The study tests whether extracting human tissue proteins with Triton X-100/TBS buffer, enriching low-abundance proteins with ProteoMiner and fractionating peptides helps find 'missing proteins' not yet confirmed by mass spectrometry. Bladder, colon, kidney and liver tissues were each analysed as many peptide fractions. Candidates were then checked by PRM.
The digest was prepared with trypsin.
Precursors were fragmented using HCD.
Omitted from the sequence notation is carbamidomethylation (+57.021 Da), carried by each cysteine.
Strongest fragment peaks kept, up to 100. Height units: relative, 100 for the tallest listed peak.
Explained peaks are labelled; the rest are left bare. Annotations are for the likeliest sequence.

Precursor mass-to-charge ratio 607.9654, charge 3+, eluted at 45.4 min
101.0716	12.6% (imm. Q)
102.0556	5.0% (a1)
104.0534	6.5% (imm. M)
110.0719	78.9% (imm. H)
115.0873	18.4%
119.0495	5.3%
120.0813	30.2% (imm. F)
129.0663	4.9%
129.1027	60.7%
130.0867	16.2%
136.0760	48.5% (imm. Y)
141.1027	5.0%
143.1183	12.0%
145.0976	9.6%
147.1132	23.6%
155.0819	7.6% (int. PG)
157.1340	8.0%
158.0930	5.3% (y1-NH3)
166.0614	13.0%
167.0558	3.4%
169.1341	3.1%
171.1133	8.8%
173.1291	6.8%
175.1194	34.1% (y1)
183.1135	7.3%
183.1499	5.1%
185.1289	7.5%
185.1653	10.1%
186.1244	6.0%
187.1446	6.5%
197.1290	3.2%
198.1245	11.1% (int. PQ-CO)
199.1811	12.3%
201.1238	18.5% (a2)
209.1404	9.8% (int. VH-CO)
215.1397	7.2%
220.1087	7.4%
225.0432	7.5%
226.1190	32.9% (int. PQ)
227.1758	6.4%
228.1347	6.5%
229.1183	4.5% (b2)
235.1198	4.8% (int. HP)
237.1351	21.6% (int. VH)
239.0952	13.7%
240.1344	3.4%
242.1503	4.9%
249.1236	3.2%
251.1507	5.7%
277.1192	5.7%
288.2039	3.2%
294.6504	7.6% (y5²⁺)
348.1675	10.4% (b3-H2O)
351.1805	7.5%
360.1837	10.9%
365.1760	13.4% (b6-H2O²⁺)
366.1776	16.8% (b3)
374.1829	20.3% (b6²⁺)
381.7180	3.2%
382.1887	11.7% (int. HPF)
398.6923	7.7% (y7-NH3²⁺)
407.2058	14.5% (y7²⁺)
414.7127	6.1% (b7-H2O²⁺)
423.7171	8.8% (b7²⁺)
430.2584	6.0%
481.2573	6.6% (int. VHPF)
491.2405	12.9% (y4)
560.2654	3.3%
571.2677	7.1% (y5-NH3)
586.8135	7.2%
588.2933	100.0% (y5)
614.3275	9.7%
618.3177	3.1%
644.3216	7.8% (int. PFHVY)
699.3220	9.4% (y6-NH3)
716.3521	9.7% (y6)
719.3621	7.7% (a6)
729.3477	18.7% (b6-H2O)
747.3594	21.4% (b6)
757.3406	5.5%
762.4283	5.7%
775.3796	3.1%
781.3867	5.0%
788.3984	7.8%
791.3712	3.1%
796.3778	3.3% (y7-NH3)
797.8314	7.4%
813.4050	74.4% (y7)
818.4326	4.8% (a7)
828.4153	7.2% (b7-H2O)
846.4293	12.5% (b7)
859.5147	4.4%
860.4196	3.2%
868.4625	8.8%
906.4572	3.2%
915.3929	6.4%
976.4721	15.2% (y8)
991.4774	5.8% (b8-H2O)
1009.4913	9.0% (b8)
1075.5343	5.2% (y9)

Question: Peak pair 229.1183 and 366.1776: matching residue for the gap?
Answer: It works out to 137.0593, which fits histidine (H) (residue mass 137.0589).

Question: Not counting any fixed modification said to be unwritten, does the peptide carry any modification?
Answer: Yes. To be listed: deamidation on Q1.

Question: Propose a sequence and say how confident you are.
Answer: Q[Deamidated]VHPFHVYPQPGMQR 0.99